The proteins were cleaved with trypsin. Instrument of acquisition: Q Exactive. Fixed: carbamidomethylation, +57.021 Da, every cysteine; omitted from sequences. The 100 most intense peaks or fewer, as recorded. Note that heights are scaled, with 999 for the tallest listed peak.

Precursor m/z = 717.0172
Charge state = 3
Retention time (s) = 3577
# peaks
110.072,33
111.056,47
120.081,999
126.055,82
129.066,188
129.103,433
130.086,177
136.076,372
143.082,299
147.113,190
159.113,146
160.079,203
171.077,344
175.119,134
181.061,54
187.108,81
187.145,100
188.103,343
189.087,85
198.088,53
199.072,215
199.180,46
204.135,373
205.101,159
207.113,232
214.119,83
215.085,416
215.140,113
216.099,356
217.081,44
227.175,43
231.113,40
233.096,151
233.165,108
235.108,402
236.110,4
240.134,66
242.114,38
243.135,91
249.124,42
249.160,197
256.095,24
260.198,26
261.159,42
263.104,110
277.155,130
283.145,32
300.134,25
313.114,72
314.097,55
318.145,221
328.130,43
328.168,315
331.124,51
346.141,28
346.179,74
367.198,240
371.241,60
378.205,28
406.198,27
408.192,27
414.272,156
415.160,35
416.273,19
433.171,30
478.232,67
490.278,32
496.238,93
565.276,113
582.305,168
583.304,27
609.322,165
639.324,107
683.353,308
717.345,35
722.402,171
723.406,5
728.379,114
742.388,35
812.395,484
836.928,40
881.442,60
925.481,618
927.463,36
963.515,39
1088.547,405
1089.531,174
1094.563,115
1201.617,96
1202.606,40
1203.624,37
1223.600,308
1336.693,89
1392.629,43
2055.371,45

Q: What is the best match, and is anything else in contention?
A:
#1 NTDFTSFIEDEKIIEYGK, probability 0.99

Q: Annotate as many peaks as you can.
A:
mz,ion
147.113,y1
204.135,y2
367.198,y3
496.238,y4
609.322,y5
722.402,y6
490.278,y8²⁺
1094.563,y9
1223.600,y10
1336.693,y11
742.388,y12²⁺
216.099,b2
331.124,b3
129.103,y1-H2O
130.086,y1-NH3
187.108,y2-NH3
478.232,y4-H2O
198.088,b2-H2O
199.072,b2-NH3
313.114,b3-H2O
314.097,b3-NH3
188.103,a2
406.198,int. IEY
120.081,imm F
136.076,imm Y
723.406,y6 isotope

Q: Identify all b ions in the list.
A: b2 and b3.

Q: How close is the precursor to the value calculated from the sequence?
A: By calculation the m/z is 717.0160, which means an error of +1.6 ppm.